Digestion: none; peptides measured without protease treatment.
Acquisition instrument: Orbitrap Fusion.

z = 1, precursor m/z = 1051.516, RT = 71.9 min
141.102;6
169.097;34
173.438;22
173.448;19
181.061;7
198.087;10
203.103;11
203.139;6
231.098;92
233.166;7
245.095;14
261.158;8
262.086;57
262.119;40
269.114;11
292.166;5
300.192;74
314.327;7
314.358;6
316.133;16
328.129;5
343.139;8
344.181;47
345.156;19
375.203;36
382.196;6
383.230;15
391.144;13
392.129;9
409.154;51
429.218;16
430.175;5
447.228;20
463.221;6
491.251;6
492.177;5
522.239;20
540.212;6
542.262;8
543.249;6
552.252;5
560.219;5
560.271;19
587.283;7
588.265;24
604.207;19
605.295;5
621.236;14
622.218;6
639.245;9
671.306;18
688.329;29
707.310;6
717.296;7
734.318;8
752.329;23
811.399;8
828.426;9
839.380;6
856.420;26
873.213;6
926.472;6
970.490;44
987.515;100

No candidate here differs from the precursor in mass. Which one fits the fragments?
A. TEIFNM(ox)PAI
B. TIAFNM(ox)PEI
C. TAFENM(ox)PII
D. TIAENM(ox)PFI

Option A.

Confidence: almost certain, 99%
Assigned peaks:
987.515  precursor-CH4SO
231.098  b(2)
300.192  y(3)
409.154  internal-FNM(ox)
344.181  b(3)
375.203  internal-IFN
688.329  b(6)-CH4SO
856.420  b(8)-CH4SO
588.265  b(5)-NH3
752.329  b(6)
447.228  y(4)
522.239  internal-IFNM(ox)
316.133  internal-M(ox)PA
429.218  y(4)-H2O
383.230  y(4)-CH4SO
203.103  a(2)
734.318  b(6)-H2O
587.283  b(5)-H2O
491.251  b(4)
203.139  y(2)
605.295  b(5)
430.175  internal-NM(ox)PA